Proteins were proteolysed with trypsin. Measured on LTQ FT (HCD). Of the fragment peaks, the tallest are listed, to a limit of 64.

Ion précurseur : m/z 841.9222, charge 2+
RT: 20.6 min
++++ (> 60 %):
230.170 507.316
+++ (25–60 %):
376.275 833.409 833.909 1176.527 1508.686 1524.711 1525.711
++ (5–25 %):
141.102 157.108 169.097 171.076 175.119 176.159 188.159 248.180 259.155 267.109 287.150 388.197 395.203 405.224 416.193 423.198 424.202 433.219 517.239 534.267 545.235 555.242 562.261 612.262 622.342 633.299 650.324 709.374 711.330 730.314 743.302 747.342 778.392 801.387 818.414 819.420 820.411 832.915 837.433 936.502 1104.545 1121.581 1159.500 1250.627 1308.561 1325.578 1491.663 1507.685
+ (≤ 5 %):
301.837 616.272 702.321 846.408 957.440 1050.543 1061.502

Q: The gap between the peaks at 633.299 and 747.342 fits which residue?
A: A residue mass of 114.043, that of asparagine (N), matches the observed gap of 114.043.

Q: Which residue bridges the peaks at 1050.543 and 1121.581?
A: The two peaks differ by 71.038; this matches alanine (A), residue mass 71.037.

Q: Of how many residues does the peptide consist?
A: The peptide has 12 residues.

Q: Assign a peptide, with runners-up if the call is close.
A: RFEEANVQSDMK[+229.1629]
Probability correct: 0.99

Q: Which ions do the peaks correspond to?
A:
- 376.28: y1+
- 507.32: y2+
- 622.34: y3+
- 709.37: y4+
- 837.43: y5+
- 936.50: y6+
- 1050.54: y7+
- 1121.58: y8+
- 1250.63: y9+
- 433.22: b3+
- 562.26: b4+
- 633.30: b5+
- 747.34: b6+
- 846.41: b7+
- 1061.50: b9+
- 1176.53: b10+
- 819.42: y5-H2O+
- 820.41: y5-NH3+
- 1104.55: y8-NH3+
- 287.15: b2-NH3+
- 416.19: b3-NH3+
- 545.24: b4-NH3+
- 616.27: b5-NH3+
- 730.31: b6-NH3+
- 957.44: b8-NH3+
- 1159.50: b10-NH3+
- 405.22: a3+
- 534.27: a4+
- 818.41: a7+
- 832.92: precursor-H2O++
- 833.41: precursor-NH3++
- 230.17: cleaved tag
- 833.91: precursor-NH3++ isotope

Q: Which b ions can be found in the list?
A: b3, b4, b5, b6, b7, b9 and b10.

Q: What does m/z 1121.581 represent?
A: The m/z 1121.581 peak is y8+, meaning the last 8 residues (ANVQSDMK), charge 1+.